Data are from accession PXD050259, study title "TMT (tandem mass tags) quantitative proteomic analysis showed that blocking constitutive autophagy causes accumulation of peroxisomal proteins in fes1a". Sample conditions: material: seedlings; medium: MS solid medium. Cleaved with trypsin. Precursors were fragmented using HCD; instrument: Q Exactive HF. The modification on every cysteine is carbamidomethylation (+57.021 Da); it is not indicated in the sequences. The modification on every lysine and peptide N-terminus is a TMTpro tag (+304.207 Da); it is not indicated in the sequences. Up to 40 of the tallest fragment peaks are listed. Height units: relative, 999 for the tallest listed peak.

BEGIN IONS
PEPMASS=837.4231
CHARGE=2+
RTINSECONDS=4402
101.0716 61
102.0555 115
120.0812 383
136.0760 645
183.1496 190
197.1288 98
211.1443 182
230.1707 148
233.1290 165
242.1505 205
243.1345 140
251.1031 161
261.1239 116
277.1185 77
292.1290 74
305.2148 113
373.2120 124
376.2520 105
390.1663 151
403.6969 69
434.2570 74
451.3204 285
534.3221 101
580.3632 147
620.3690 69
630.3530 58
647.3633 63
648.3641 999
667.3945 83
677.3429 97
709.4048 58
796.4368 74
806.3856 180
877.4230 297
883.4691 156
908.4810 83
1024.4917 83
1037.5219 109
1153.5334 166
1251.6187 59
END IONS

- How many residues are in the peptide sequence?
  12 residues.

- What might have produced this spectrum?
  AGTNPYEVDYQI (very high, 99%)

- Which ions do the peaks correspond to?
  101.0716: immonium Q, 102.0555: immonium E, 136.0760: immonium Y, 242.1505: y2-H2O, 243.1345: y2-NH3, 305.2148: cleaved tag, 376.2520: b1, 390.1663: int PYE, 534.3221: b3, 620.3690: a4, 630.3530: b4-H2O, 648.3641: b4, 908.4810: b6, 1037.5219: b7, 1251.6187: b9
Probably mixed in: ENEEAFEYPLVSSEEK, charge 3, m/z 836.76; its peaks: 451.3204: y1, 580.3632: y2, 677.3429: b3, 709.4048: y3, 796.4368: y4, 806.3856: b4, 877.4230: b5, 883.4691: y5, 1024.4917: b6, 1153.5334: b7